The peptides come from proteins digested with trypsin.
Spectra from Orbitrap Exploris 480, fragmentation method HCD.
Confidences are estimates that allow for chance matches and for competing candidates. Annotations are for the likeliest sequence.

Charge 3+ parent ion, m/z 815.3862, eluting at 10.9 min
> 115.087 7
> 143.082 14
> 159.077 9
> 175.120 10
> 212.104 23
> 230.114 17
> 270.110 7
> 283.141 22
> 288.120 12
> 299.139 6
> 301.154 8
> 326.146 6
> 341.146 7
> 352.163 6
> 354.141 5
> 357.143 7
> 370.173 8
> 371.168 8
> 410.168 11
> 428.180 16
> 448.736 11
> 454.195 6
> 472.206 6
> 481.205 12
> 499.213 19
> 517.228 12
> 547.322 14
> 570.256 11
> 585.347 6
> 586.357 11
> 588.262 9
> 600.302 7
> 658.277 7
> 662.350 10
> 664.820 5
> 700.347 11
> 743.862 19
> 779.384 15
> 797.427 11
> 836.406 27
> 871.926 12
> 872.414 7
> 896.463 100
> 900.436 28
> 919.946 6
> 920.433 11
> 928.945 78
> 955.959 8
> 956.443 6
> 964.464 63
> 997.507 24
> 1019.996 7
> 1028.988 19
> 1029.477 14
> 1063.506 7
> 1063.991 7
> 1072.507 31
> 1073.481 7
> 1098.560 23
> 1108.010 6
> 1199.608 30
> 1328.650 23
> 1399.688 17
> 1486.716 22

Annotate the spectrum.
115.087 (a2) | 143.082 (b2) | 159.077 (internal-AS) | 175.120 (y1) | 212.104 (b3-H2O) | 230.114 (b3) | 270.110 (internal-ASE-H2O) | 283.141 (b4-H2O) | 288.120 (internal-ASE) | 301.154 (b4) | 354.141 (internal-HDT) | 370.173 (b5-H2O) | 448.736 (y8^2+) | 499.213 (b6-H2O) | 517.228 (b6) | 547.322 (y5) | 570.256 (b7-H2O) | 588.262 (b7) | 600.302 (y11^2+) | 662.350 (y6) | 700.347 (y13^2+) | 743.862 (y14^2+) | 779.384 (y15^2+) | 836.406 (y16^2+) | 871.926 (y17^2+) | 896.463 (y8) | 900.436 (y18^2+) | 919.946 (y19-H2O^2+) | 920.433 (y19-NH3^2+) | 928.945 (y19^2+) | 955.959 (y20-NH3^2+) | 964.464 (y20^2+) | 997.507 (y9) | 1028.988 (y21^2+) | 1063.506 (y22-H2O^2+) | 1063.991 (y22-NH3^2+) | 1072.507 (y22^2+) | 1098.560 (y10) | 1108.010 (y23^2+) | 1199.608 (y11) | 1328.650 (y12) | 1399.688 (y13) | 1486.716 (y14)

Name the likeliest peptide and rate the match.
1) AASASEAGGANASAETTTPHDTTAVR (0.99)